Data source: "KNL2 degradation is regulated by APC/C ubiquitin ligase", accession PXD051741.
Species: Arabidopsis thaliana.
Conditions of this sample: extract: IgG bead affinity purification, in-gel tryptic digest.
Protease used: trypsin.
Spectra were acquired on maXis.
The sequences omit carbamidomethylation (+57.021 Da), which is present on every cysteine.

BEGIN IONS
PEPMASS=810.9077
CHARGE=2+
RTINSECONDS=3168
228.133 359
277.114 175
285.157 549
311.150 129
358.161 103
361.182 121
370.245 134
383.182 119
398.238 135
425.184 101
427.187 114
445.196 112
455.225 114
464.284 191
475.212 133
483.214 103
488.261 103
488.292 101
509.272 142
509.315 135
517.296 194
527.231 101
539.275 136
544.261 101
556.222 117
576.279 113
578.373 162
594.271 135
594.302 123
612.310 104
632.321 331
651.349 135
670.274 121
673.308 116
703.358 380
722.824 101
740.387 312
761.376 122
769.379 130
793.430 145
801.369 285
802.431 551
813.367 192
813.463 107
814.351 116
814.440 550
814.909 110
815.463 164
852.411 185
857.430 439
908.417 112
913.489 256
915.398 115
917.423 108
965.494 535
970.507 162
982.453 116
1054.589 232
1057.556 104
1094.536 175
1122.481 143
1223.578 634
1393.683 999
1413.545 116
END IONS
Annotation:
1393.683 y12
1223.578 y10
802.431 y7
285.157 b3
965.494 y8
703.358 y6
228.133 b2
632.321 y5
801.369 b7-H2O
517.296 y4
1094.536 y9
509.272 b5-H2O
398.238 b4
370.245 a4
761.376 y13++
Best hit: VQGIEEYVADQLEK
Confidence in the match: confident
Modified residues: none | Formula: C71H113N17O26 | Monoisotopic mass: 1619.8043 Da | Matched intensity: 43% | Bonds covered: 10 of 13 | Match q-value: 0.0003 | Neutral mass: 1619.801 Da